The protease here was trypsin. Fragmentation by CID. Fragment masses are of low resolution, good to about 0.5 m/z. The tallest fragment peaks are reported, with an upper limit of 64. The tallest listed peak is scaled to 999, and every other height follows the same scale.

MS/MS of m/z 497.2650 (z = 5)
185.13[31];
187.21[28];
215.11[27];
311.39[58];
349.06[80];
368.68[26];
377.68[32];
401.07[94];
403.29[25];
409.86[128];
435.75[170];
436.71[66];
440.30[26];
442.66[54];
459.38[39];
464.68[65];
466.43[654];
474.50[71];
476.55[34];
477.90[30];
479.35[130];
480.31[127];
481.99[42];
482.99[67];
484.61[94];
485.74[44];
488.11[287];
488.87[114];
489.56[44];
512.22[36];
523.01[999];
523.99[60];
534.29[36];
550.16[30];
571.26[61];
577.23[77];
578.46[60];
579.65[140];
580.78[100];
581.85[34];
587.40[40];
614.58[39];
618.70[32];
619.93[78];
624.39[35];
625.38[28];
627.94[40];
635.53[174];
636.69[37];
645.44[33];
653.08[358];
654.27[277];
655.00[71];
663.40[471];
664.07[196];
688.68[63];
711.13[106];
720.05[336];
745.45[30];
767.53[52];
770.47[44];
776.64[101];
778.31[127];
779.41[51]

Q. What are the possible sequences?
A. {"ERPELEEEKNALIIQSADNKR": "99%"}

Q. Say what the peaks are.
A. 409.86 is y7 2+, 466.43 is y8 2+, 512.22 is b4, 523.01 is y9 2+, 579.65 is y10 2+, 663.40 is b11 2+, 711.13 is b12-H2O 2+, 720.05 is b12 2+, 776.64 is b13 2+

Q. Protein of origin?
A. Dynein axonemal heavy chain 12 (A0A8W8L293), residues 3111 to 3131 (other genes whose proteins hold it: 1).

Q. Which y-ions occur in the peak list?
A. y7, y8, y9 and y10.

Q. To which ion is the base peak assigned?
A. The ion y9 2+ accounts for m/z 523.01: the last 9 residues (IIQSADNKR), charge 2+.

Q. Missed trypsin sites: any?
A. Yes: after K9 and K20 (2 in all).